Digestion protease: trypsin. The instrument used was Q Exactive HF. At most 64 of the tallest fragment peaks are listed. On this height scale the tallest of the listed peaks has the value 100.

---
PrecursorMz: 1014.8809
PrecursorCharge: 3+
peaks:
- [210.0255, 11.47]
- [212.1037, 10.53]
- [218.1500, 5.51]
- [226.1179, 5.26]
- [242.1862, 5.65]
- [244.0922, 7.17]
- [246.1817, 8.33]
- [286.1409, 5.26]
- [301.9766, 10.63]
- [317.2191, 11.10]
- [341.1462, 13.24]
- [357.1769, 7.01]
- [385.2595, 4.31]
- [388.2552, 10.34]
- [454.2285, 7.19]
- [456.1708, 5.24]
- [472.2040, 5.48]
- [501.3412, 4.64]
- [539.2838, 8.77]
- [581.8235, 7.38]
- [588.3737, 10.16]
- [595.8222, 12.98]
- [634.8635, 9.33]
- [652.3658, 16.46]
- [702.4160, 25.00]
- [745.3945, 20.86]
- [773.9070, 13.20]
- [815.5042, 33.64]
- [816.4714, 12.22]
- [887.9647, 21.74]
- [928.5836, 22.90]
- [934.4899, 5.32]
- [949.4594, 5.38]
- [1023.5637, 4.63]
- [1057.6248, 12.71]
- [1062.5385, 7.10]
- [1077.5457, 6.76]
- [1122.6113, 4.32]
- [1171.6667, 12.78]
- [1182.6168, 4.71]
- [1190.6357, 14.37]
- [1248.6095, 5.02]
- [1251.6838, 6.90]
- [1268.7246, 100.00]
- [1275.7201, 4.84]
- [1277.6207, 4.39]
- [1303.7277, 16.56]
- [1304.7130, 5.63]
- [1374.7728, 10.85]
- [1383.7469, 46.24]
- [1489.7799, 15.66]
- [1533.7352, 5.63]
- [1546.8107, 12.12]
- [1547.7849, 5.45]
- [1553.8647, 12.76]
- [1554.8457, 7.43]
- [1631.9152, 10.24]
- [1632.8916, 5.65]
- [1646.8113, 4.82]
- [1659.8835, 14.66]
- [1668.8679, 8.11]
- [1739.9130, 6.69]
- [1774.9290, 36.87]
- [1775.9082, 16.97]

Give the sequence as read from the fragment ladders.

The precursor has m/z 1014.8809 and charge 3+, which gives a neutral mass of 3041.621 Da.

From a start of water plus a proton (19.018), the y ions read from the C-terminal end:
y2 246.1817: +227.1639 = a mass that would fit K + V
y3 317.2191: +71.0374 = A
y4 388.2552: +71.0361 = A
y5 501.3412: +113.0860 = L/I
y6 588.3737: +87.0325 = S
y7 702.4160: +114.0423 = N
y8 815.5042: +113.0882 = L/I
y9 928.5836: +113.0794 = L/I
y10 1057.6248: +129.0412 = E
y11 1171.6667: +114.0419 = N
y12 1268.7246: +97.0579 = P
y13 1383.7469: +115.0223 = D
y15 1553.8647: +170.1178 = a mass that would fit A + V, or G + L/I
y17 1739.9130: +186.0483 = a mass that would fit A + D, or E + G
Step from the last y ion to MH+: 1302.72 = an open gap

b ladder from the N-terminus, baseline proton = 1.007:
b2 242.1862: +241.1789 = a mass that would fit K + L/I
b? 1077.5457: +835.3595 = an open gap
b? 1190.6357: +113.0900 = L/I
b? 1303.7277: +113.0920 = L/I
b? 1374.7728: +71.0451 = A
b? 1489.7799: +115.0071 = D
b? 1546.8107: +57.0308 = G
b? 1659.8835: +113.0728 = L/I
b? 1774.9290: +115.0455 = D

Putting the steps together: {241.1789}{835.3595}LLADGLDPNELLNSLAA{227.1639}. This is not a full sequence. L stands for leucine or isoleucine, which have the same mass.

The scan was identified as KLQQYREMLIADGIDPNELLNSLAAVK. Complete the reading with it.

241.1789 = KL (calculated 241.179)
835.3595 = QQYREM (calculated 835.365)
227.1639 = VK (calculated 227.163)
Calculated mass 3041.622 Da; observed 3041.621 Da.

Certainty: 0.99
Fragment annotation: 246.1817 y2 | 317.2191 y3 | 388.2552 y4 | 501.3412 y5 | 588.3737 y6 | 702.4160 y7 | 815.5042 y8 | 928.5836 y9 | 1057.6248 y10 | 1171.6667 y11 | 1268.7246 y12 | 634.8635 y12^2 | 1383.7469 y13 | 1553.8647 y15 | 1668.8679 y16 | 1739.9130 y17 | 934.4899 y25^3 | 242.1862 b2 | 1077.5457 b8 | 539.2838 b8^2 | 1190.6357 b9 | 595.8222 b9^2 | 1303.7277 b10 | 652.3658 b10^2 | 1374.7728 b11 | 1489.7799 b12 | 745.3945 b12^2 | 1546.8107 b13 | 773.9070 b13^2 | 1659.8835 b14 | 1774.9290 b15 | 887.9647 b15^2 | 1251.6838 y12-NH3 | 1275.7201 a10 | 212.1037 int. PN | 244.0922 int. NE | 286.1409 int. DGI | 341.1462 int. PNE | 357.1769 int. NEL | 454.2285 int. PNEL | 456.1708 int. DPNE